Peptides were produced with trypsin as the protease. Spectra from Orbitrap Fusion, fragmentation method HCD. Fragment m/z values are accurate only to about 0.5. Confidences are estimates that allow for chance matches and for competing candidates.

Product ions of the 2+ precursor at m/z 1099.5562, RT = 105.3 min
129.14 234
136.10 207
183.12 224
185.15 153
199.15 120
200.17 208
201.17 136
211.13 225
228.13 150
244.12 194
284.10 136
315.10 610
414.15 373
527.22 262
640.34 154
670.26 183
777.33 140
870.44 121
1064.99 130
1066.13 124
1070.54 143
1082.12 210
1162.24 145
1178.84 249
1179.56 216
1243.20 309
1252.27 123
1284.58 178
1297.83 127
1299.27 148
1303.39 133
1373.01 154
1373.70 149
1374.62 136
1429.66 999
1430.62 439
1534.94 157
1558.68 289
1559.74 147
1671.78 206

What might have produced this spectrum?
DQAVLIEPFDTVTVQGFYR
Confidence in the match: 0.99

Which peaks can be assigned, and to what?
immonium Y	136.10
b2	244.12
b3	315.10
b4	414.15
b5	527.22
b6	640.34
y5	670.26
y7	870.44
y9	1070.54
y12	1429.66
y12 isotope	1430.62
y13	1558.68
y13 isotope	1559.74
y14	1671.78

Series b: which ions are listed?
b2, b3, b4, b5 and b6.

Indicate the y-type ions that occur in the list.
y5, y7, y9, y12, y13 and y14.

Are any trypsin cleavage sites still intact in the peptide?
Zero.